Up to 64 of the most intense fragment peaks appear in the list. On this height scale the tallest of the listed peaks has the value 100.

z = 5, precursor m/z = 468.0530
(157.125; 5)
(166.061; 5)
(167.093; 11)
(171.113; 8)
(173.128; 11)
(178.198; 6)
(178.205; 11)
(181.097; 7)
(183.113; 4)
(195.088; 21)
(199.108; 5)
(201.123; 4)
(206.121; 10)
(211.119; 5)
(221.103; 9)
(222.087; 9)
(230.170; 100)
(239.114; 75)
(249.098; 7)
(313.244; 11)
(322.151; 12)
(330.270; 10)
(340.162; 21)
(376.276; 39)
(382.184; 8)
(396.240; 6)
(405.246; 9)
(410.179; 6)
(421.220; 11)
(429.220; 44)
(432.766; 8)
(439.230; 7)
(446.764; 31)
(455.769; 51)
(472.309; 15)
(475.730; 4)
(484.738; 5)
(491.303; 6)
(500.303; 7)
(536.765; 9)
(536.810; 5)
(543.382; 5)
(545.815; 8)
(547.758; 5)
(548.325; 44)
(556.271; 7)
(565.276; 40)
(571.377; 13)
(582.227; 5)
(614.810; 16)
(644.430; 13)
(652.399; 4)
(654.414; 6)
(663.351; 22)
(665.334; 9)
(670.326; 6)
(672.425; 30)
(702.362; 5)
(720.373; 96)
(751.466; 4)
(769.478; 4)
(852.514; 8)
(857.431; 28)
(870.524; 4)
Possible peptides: {"THTVNK(tmt)PTVGSQHGDGDK(tmt)": 0.99}
Calculated monoisotopic mass: 2335.2286 Da | Error: +0.0 ppm | Share of listed intensity explained: 82% | Backbone bonds with an ion: 14 of 17 | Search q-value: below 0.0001 | Protein match: Cordon-bleu protein-like 1 (Cobll1, Q3UMF0) | Residues whose order the peaks leave open: T1-H2, N5-K6, S11-Q12
Annotation: 230.170 is whole tag | 720.373 is y5 | 239.114 is b2 | 455.769 is b6 2+ | 548.325 is y3 | 429.220 is y6 2+ | 565.276 is y9 2+ | 376.276 is y1 | 446.764 is b6-H2O 2+ | 672.425 is internal TVNK(tmt) | 857.431 is y6 | 663.351 is y4 | 340.162 is b3 | 195.088 is internal HG | 614.810 is y10 2+ | 472.309 is internal NK(tmt) | 571.377 is internal VNK(tmt) | 322.151 is b3-H2O | 173.128 is internal TV-CO | 421.220 is b4-H2O | 167.093 is internal HG-CO | 221.103 is b2-H2O | 665.334 is y11 2+ | 536.765 is y8 2+ | 545.815 is b8-H2O 2+ | 171.113 is internal PT-CO | 556.271 is y9-H2O 2+ | 439.230 is b4 | 181.097 is internal PT-H2O | 410.179 is internal GSQH | 491.303 is y2 | 702.362 is y5-H2O | 484.738 is y7-NH3 2+ | 199.108 is internal PT | 211.119 is a2 | 201.123 is internal TV | 183.113 is internal TV-H2O

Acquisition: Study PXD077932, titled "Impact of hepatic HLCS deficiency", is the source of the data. The sample was prepared from Mus musculus. Experimental condition: run type: fraction series; material: liver; genotype: Hlcs floxed; time: 24 h fasted; tmt mix: eGFP-injected control and iCre-injected Hlcs liver knockout; fraction: 17. Proteins were cut into peptides with trypsin. The peptide ions were fragmented by HCD; the mass spectrometer was Orbitrap Fusion Lumos.